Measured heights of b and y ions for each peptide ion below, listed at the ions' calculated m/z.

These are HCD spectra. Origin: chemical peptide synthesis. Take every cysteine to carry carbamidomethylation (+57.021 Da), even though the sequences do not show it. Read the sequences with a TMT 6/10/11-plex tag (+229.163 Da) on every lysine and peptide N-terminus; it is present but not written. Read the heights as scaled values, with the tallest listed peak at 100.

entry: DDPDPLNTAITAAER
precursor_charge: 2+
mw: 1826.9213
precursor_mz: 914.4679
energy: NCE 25
m_z: [175.119, 345.197, 375.199, 446.236, 460.224, 547.283, 660.367, 672.304, 731.405, 832.452, 882.441, 946.495, 996.484, 1156.632, 1168.568, 1281.652, 1368.712, 1483.739]
ab: [7, 10, 1, 1, 100, 2, 1, 72, 1, 1, 2, 2, 2, 43, 1, 2, 26, 2]
ion: ["y1", "b1", "y3", "y4", "b2", "y5", "y6", "b4", "y7", "y8", "b6", "y9", "b7", "y11", "b9", "b10", "y13", "y14"]

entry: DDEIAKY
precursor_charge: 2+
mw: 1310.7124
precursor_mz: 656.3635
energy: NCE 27
m_z: [182.081, 345.197, 460.224, 539.339, 565.827, 589.267, 610.376, 702.351, 723.460, 773.388, 852.503, 967.530]
ab: [12, 32, 76, 20, 100, 47, 38, 38, 31, 20, 74, 33]
ion: ["y1", "b1", "b2", "y2", "b6²⁺", "b3", "y3", "b4", "y4", "b5", "y5", "y6"]

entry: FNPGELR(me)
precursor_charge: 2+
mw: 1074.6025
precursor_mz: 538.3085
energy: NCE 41
m_z: [189.135, 293.171, 302.219, 377.239, 431.261, 488.283, 491.282, 585.336, 588.334, 645.356, 699.378, 774.398, 887.482]
ab: [100, 1, 99, 42, 2, 4, 91, 35, 4, 33, 19, 66, 7]
ion: ["y1", "y5²⁺", "y2", "b1", "y3", "y4", "b2", "y5", "b3", "b4", "y6", "b5", "b6"]

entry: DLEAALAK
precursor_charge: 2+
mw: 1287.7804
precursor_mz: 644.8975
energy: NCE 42
m_z: [345.197, 376.276, 447.313, 458.281, 560.397, 587.324, 631.434, 658.361, 702.471, 729.398, 831.514, 842.482, 913.519, 944.598]
ab: [100, 44, 36, 23, 16, 43, 11, 34, 11, 39, 5, 15, 5, 5]
ion: ["b1", "y1", "y2", "b2", "y3", "b3", "y4", "b4", "y5", "b5", "y6", "b6", "b7", "y7"]

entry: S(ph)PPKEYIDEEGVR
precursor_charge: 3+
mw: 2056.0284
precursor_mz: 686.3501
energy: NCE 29
m_z: [175.119, 331.209, 397.169, 460.251, 474.770, 539.291, 589.294, 620.823, 704.321, 733.888, 734.878, 782.414, 799.399, 817.405, 830.941, 863.921, 941.966, 980.468, 1109.511]
ab: [16, 14, 74, 10, 2, 5, 25, 3, 4, 3, 14, 10, 4, 2, 100, 4, 3, 3, 2]
ion: ["y1", "y3", "b1", "y4", "b4²⁺", "b5²⁺", "y5", "b6²⁺", "y6", "y10²⁺", "b8²⁺", "y11²⁺", "b9²⁺", "y7", "y12²⁺", "b10²⁺", "b12²⁺", "y8", "y9"]

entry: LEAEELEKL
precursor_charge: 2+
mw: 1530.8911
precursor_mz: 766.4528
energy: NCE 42
m_z: [343.254, 472.297, 489.360, 543.334, 618.402, 672.377, 700.906, 731.486, 801.419, 860.529, 914.503, 989.572, 1043.546, 1060.609, 1189.651]
ab: [100, 88, 55, 34, 30, 53, 7, 22, 74, 13, 28, 8, 26, 22, 10]
ion: ["b1", "b2", "y2", "b3", "y3", "b4", "b8²⁺", "y4", "b5", "y5", "b6", "y6", "b7", "y7", "y8"]

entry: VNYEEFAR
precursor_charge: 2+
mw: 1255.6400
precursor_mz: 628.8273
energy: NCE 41
m_z: [175.119, 246.156, 329.239, 393.224, 443.282, 522.267, 606.345, 651.310, 735.387, 814.373, 864.430, 928.416, 1011.498]
ab: [100, 9, 30, 31, 46, 27, 32, 7, 54, 9, 56, 19, 8]
ion: ["y1", "y2", "b1", "y3", "b2", "y4", "b3", "y5", "b4", "y6", "b5", "y7", "b6"]

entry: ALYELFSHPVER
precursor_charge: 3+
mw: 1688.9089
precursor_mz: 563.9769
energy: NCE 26
m_z: [175.119, 250.645, 301.207, 304.162, 319.174, 362.690, 403.230, 414.291, 436.225, 492.767, 500.283, 557.288, 577.355, 595.824, 637.342, 693.885, 706.397, 724.374, 758.406, 819.481, 871.442, 966.550, 984.526, 1053.582]
ab: [11, 3, 1, 1, 21, 17, 2, 5, 16, 18, 100, 2, 9, 23, 22, 2, 43, 28, 10, 35, 14, 10, 2, 18]
ion: ["y1", "y4²⁺", "b1", "y2", "y5²⁺", "y6²⁺", "y3", "b2", "y7²⁺", "y8²⁺", "y4", "y9²⁺", "b3", "b8²⁺", "y5", "b10²⁺", "b4", "y6", "b11²⁺", "b5", "y7", "b6", "y8", "b7"]

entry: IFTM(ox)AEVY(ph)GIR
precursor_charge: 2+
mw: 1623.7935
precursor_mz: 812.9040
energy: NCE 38
m_z: [175.119, 288.203, 343.254, 345.224, 490.323, 588.254, 591.370, 687.323, 738.406, 809.443, 816.365, 887.402, 938.485, 1037.554, 1282.554, 1450.689]
ab: [73, 7, 100, 8, 36, 8, 23, 28, 15, 6, 5, 19, 9, 5, 2, 3]
ion: ["y1", "y2", "b1", "y3", "b2", "y4", "b3", "y5", "b4", "b5", "y6", "y7", "b6", "b7", "y10", "b10"]

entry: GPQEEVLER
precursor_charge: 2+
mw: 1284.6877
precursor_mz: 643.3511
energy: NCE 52
m_z: [175.119, 287.192, 304.162, 384.244, 417.246, 512.303, 516.314, 641.346, 645.357, 770.388, 774.399, 869.457, 999.511]
ab: [100, 41, 9, 5, 6, 30, 10, 33, 4, 25, 2, 2, 1]
ion: ["y1", "b1", "y2", "b2", "y3", "b3", "y4", "b4", "y5", "b5", "y6", "b6", "y8"]

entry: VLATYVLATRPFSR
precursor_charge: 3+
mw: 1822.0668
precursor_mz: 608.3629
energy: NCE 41
m_z: [175.119, 253.640, 262.151, 329.239, 331.690, 382.214, 409.219, 417.733, 442.323, 474.275, 506.272, 513.360, 523.809, 605.341, 614.407, 655.864, 659.408, 662.373, 691.383, 707.935, 747.925, 763.421, 777.471, 824.985, 876.539, 947.542, 989.623, 1046.611, 1060.660, 1161.708, 1209.674, 1310.722]
ab: [69, 4, 7, 51, 3, 3, 5, 5, 31, 6, 64, 49, 4, 8, 100, 10, 7, 3, 15, 1, 37, 4, 64, 6, 30, 5, 5, 3, 2, 1, 3, 1]
ion: ["y1", "y4²⁺", "y2", "b1", "y5²⁺", "y6²⁺", "y3", "y7²⁺", "b2", "y8²⁺", "y4", "b3", "y9²⁺", "y10²⁺", "b4", "y11²⁺", "b10²⁺", "y5", "y12²⁺", "b11²⁺", "y13²⁺", "y6", "b5", "b13²⁺", "b6", "y8", "b7", "y9", "b8", "b9", "y10", "y11"]

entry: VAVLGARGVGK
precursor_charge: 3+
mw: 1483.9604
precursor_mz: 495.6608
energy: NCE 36
m_z: [266.686, 329.239, 373.248, 376.276, 400.276, 408.766, 433.297, 437.277, 448.798, 477.308, 493.819, 499.344, 526.843, 532.366, 543.353, 555.353, 578.872, 589.387, 612.428, 669.450, 740.487, 873.547, 896.588, 986.631, 1085.699, 1156.736]
ab: [2, 39, 5, 17, 38, 3, 100, 10, 38, 6, 12, 73, 3, 21, 17, 5, 88, 94, 35, 46, 22, 5, 1, 4, 2, 5]
ion: ["y3²⁺", "b1", "y5²⁺", "y1", "b2", "y6²⁺", "y2", "y7²⁺", "b7²⁺", "b8²⁺", "y8²⁺", "b3", "b9²⁺", "y3", "y9²⁺", "b10²⁺", "y10²⁺", "y4", "b4", "b5", "b6", "y7", "b7", "y8", "y9", "y10"]

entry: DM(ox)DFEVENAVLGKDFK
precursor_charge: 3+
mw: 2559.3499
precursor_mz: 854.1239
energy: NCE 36
m_z: [345.197, 376.276, 492.233, 498.318, 523.344, 526.829, 583.371, 607.260, 632.905, 638.371, 668.424, 725.445, 754.328, 789.966, 839.501, 883.370, 904.022, 977.556, 982.439, 995.629, 1019.514, 1035.070, 1052.651, 1111.482, 1165.734, 1264.803, 1296.562, 1395.630]
ab: [49, 49, 5, 8, 100, 32, 38, 23, 15, 28, 13, 18, 8, 10, 14, 28, 5, 15, 9, 4, 6, 7, 31, 6, 26, 6, 4, 3]
ion: ["b1", "y1", "b2", "y4²⁺", "y2", "y5²⁺", "y6²⁺", "b3", "y7²⁺", "y3", "y8²⁺", "y9²⁺", "b4", "y10²⁺", "y11²⁺", "b5", "y12²⁺", "y13²⁺", "b6", "y4", "b14²⁺", "y14²⁺", "y5", "b7", "y6", "y7", "b9", "b10"]

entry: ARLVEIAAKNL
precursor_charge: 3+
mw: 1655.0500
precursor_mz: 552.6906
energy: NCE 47
m_z: [132.102, 229.158, 246.145, 285.700, 301.207, 335.234, 399.755, 456.297, 457.308, 491.816, 527.335, 570.393, 603.403, 669.461, 674.440, 745.477, 798.503, 858.561, 911.588, 982.625, 987.604, 1053.662, 1199.756]
ab: [5, 57, 3, 11, 13, 11, 100, 27, 19, 32, 14, 6, 27, 6, 29, 32, 45, 8, 12, 17, 3, 15, 2]
ion: ["y1", "b2²⁺", "y2", "b3²⁺", "b1", "b4²⁺", "b5²⁺", "b6²⁺", "b2", "b7²⁺", "b8²⁺", "b3", "y3", "b4", "y4", "y5", "b5", "y6", "b6", "b7", "y7", "b8", "y9"]